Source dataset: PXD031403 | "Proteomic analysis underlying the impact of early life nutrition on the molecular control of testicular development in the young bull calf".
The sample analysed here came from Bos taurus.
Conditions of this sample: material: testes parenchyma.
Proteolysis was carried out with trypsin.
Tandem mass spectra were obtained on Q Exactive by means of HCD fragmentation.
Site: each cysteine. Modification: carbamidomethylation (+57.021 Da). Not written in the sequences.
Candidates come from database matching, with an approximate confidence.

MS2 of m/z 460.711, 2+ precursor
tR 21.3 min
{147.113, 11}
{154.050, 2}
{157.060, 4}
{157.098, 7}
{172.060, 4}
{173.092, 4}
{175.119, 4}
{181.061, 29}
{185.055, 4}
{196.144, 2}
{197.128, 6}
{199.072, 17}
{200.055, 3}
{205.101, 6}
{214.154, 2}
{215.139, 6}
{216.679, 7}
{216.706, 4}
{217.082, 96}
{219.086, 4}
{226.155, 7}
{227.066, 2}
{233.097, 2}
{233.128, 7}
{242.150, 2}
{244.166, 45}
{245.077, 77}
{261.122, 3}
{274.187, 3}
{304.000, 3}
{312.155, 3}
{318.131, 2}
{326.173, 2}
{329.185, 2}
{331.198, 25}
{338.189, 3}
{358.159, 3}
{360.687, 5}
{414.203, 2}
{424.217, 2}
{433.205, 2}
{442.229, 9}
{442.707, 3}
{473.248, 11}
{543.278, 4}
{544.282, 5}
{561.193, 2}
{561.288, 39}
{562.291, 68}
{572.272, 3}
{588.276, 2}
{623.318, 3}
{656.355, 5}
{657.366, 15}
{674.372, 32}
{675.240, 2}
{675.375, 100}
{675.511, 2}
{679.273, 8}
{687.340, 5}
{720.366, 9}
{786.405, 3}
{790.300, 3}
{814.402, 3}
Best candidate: LQEDEMR - 70% / something else - 30%
Peak annotations: 175.119: y(1), 679.273: y(5), 242.150: b(2), 790.300: y(6)-NH3, 214.154: a(2)